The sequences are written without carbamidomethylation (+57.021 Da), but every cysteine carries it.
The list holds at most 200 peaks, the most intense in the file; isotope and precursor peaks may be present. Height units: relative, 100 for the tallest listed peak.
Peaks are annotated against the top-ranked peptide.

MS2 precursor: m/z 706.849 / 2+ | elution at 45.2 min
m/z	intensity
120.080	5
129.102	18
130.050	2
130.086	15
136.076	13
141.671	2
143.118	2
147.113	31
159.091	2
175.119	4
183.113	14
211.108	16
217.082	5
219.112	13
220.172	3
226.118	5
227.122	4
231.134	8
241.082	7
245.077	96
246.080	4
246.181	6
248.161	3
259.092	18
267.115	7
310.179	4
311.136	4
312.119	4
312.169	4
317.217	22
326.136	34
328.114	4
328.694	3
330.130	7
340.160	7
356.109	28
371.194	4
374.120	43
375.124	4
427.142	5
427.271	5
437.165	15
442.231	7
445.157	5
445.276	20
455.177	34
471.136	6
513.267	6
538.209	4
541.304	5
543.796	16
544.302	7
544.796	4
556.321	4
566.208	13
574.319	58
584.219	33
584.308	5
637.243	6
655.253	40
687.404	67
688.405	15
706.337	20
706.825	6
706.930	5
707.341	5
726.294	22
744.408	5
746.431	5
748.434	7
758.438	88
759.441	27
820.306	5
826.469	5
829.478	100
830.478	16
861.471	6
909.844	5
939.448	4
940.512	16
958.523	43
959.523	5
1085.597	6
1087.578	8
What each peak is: 129.102 -> y1-H2O; 130.086 -> y1-NH3; 147.113 -> y1; 183.113 -> a2; 211.108 -> b2; 217.082 -> int. DE-CO; 241.082 -> int. EE-H2O; 245.077 -> int. DE; 246.080 -> int. DE iso1; 246.181 -> y2; 259.092 -> int. EE; 312.119 -> int. EEA-H2O; 317.217 -> y3; 326.136 -> b3; 330.130 -> int. EEA; 356.109 -> int. DEE-H2O; 371.194 -> int. LEQ; 374.120 -> int. DEE; 375.124 -> int. DEE iso1; 437.165 -> b4-H2O; 442.231 -> int. ALEQ; 445.157 -> int. DEEA; 445.276 -> y4; 455.177 -> b4; 566.208 -> b5-H2O; 574.319 -> y5; 584.219 -> b5; 637.243 -> b6-H2O; 655.253 -> b6; 687.404 -> y6; 688.405 -> y6 iso1; 726.294 -> b7; 758.438 -> y7; 759.441 -> y7 iso1; 829.478 -> y8; 830.478 -> y8 iso1; 940.512 -> y9-H2O; 958.523 -> y9; 959.523 -> y9 iso1
Call: (pyro)-QVDEEAALEQAVK (very strong)
Elemental formula: C60H97N15O24
Calculated monoisotopic mass: 1411.6831 Da
Protein match: Calcineurin-binding protein cabin-1 (CABIN1, Q9Y6J0)
Location: 1894-1906
Taxon: Homo sapiens
Order not fixed by the main ion series: Q1-V2

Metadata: The biological source of the sample is Homo sapiens. Protease used: trypsin. Fragmentation | HCD.